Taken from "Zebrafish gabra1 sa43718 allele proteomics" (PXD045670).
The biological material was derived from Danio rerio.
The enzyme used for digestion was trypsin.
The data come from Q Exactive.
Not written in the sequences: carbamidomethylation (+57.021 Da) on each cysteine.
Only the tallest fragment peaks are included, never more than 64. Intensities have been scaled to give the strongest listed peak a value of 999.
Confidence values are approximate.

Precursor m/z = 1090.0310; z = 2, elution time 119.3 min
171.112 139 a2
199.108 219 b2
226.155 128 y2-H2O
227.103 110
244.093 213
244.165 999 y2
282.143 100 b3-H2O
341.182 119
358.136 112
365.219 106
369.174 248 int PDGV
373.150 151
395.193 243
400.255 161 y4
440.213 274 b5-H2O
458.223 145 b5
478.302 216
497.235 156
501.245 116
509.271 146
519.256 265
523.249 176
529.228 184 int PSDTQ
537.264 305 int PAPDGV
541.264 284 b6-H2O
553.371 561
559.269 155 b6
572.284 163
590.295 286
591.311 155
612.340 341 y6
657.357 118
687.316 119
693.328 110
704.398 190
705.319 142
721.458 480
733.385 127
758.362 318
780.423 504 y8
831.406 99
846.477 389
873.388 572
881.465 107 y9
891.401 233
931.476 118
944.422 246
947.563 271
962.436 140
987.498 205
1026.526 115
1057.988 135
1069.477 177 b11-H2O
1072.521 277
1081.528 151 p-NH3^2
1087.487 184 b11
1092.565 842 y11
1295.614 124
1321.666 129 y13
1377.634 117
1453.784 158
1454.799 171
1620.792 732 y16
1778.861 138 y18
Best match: TPTTGTPSDTQPNTPAPDGVPK (confidence 0.99)
PTMs: none
Mass error: +1.6 ppm
Explained intensity: 45%
Backbone bonds with an ion: 11 of 21
Residues the ladder does not order: T1-P2, P7-D9, T10-Q11, P12-N13, P15-A16, P17-D18, G19-V20, P21-K22